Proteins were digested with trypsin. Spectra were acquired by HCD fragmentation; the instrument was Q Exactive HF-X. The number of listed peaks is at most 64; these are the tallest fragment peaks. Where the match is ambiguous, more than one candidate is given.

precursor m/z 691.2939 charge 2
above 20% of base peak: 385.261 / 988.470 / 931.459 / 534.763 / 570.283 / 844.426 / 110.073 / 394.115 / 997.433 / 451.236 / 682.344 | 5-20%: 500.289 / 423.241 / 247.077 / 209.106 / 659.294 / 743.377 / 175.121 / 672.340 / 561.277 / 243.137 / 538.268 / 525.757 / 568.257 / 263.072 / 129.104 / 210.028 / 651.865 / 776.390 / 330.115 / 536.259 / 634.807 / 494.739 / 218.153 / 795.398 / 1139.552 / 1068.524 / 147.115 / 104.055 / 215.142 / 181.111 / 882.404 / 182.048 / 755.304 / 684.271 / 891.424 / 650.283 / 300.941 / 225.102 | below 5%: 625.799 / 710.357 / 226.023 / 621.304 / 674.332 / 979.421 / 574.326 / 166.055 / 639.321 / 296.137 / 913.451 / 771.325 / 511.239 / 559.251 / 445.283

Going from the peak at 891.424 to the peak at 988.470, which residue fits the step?
Gap of 97.046 observed, consistent with residue mass 97.053 for proline (P).

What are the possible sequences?
MDM(ox)PDSDENLAK, 0.95

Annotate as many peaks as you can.
imm M	104.055
y1-H2O	129.104
y1	147.115
y2	218.153
b2	247.077
b3-CH4SO	330.115
b3	394.115
y4	445.283
y9++	494.739
y10-CH4SO++	536.259
y10-H2O++	559.251
y10++	568.257
y5	574.326
prec-CH4SO++	659.294
y7	776.390
y8	891.424
y9	988.470
Probably co-isolated: LEAHSTAGDDPLR (2+), giving y1 175.121, b2 243.137, y3 385.261, b4 451.236, y4 500.289, b5 538.268, b6 639.321, y6 672.340, b7 710.357, y7 743.377, y8 844.426, b9 882.404, y9 931.459, b10 997.433, y10 1068.524, y11 1139.552